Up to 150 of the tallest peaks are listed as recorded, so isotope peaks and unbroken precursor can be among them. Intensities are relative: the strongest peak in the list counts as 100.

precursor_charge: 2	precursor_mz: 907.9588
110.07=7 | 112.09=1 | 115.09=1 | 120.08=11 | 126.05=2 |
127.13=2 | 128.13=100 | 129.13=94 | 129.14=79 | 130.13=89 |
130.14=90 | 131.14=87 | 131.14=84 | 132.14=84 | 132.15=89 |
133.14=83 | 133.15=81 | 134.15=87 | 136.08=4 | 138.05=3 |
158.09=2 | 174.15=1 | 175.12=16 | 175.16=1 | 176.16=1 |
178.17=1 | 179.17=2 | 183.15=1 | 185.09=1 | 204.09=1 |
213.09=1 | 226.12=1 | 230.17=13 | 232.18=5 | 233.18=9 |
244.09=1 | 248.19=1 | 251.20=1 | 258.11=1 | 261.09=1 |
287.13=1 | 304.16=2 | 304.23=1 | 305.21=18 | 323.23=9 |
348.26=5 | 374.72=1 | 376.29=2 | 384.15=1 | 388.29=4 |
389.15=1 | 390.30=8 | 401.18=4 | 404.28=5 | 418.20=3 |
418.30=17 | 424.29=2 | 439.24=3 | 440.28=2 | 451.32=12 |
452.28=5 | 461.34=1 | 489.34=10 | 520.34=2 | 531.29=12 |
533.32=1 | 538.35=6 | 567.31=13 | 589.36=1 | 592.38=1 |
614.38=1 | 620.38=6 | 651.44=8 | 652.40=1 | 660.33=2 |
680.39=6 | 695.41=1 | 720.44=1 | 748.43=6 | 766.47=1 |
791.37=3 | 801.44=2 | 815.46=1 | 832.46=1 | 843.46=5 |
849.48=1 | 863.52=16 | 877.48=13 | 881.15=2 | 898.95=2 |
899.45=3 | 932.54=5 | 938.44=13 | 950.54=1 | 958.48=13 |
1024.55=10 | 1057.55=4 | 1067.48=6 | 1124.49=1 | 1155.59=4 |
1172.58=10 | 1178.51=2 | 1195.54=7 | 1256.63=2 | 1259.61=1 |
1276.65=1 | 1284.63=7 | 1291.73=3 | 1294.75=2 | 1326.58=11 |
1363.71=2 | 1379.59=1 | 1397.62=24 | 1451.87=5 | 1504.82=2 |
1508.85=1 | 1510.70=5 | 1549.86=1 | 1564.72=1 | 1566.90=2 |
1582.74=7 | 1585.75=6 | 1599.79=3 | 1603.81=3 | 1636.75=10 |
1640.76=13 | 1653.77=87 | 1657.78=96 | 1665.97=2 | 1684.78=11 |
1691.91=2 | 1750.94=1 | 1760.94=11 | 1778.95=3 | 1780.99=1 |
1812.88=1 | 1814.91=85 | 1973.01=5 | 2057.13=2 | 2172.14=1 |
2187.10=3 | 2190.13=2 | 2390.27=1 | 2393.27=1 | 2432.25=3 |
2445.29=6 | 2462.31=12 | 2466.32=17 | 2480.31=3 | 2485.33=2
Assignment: (tmtpro)-LAMQEFMEINER
Posterior probability: 0.99
Not ruled out: n/a
Mods: a TMTpro tag on the N-terminus | Molecular formula: C72[13C]7H128N18[15N]2O24S2 | Precursor error: +0.2 ppm | Explained intensity: 71% | Backbone bonds with an ion: 11 of 11 | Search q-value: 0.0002 | Source protein: Serine/threonine-protein kinase MRCK alpha (Cdc42bpa, O54874) | Residues: 574-585 | Species: Rattus norvegicus | Stretches of unproven order: none
Interpreted peaks: 128.13: reporter; 129.13: reporter; 130.14: reporter; 130.13: reporter; 132.15: reporter; 134.15: reporter; 131.14: reporter; 1814.91: parent; 132.14: reporter; 131.14: reporter; 133.14: reporter; 133.15: reporter; 129.14: reporter; 1397.62: y11; 305.21: whole tag; 418.30: b1; 175.12: y1; 877.48: b5; 938.44: y7; 531.29: y4; 1326.58: y10; 120.08: imm F; 1024.55: b6; 489.34: b2; 390.30: a1; 1284.63: b8; 1195.54: y9; 620.38: b3; 1067.48: y8; 748.43: b4; 1155.59: b7; 401.18: y3-NH3; 791.37: y6; 899.45: parent-NH3++; 418.20: y3; 660.33: y5; 1178.51: y9-NH3; 304.16: y2; 158.09: y1-NH3; 1256.63: a8; 127.13: reporter; 898.95: parent-H2O++; 720.44: a4; 849.48: a5; 389.15: int. MQE; 112.09: imm R-NH3; 287.13: y2-NH3; 592.38: a3; 461.34: a2

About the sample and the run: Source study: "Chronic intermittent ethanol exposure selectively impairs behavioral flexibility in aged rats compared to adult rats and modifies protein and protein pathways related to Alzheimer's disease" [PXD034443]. Source organism: Rattus norvegicus. Recorded for this sample: material: hippocampus; time: aged (70 weeks old at start); tmt mix: ethanol gavage and water gavage rats; fraction: 24. The protein sample was treated with trypsin for digestion. The instrument was Q Exactive HF.